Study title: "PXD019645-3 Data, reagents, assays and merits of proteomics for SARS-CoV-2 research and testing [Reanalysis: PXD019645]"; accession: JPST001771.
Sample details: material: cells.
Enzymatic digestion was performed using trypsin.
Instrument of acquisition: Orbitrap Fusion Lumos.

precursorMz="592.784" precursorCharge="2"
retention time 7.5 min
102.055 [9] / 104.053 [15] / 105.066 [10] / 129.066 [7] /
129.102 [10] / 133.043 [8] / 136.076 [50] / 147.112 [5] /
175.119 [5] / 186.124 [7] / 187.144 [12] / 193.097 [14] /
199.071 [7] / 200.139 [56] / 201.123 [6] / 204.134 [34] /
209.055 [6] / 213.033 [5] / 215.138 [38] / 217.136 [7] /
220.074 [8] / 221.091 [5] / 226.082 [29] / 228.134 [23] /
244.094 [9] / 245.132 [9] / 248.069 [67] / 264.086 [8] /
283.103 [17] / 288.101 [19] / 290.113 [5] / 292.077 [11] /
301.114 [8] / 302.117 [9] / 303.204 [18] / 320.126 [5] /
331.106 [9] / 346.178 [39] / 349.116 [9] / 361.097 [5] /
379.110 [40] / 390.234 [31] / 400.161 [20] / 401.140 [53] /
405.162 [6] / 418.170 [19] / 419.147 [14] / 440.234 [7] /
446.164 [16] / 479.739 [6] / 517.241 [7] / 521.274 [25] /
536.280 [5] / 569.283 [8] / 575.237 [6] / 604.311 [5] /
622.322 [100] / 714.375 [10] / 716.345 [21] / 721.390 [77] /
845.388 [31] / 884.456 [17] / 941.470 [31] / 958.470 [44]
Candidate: ENGYVTMSVGK
Posterior probability: 0.99
Monoisotopic mass: 1183.5543 Da; Matched intensity: 45%; Cleavages seen: 9 of 10; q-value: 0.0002
Annotation: 622.32 -> y_6, 721.39 -> y_7, 136.08 -> immonium Y, 204.13 -> y_2, 390.23 -> y_4, 941.47 -> y_9, 226.08 -> b_2-H2O, 521.27 -> y_5, 303.20 -> y_3, 884.46 -> y_8, 283.10 -> b_3-H2O, 446.16 -> b_4-H2O, 104.05 -> immonium M, 193.10 -> int GY-CO, 129.10 -> y_1-H2O, 102.06 -> a_1, 302.12 -> int TMS-H2O, 244.09 -> b_2, 301.11 -> b_3, 186.12 -> y_2-H2O, 201.12 -> int VT, 147.11 -> y_1, 320.13 -> int TMS, 604.31 -> y_6-H2O, 221.09 -> int GY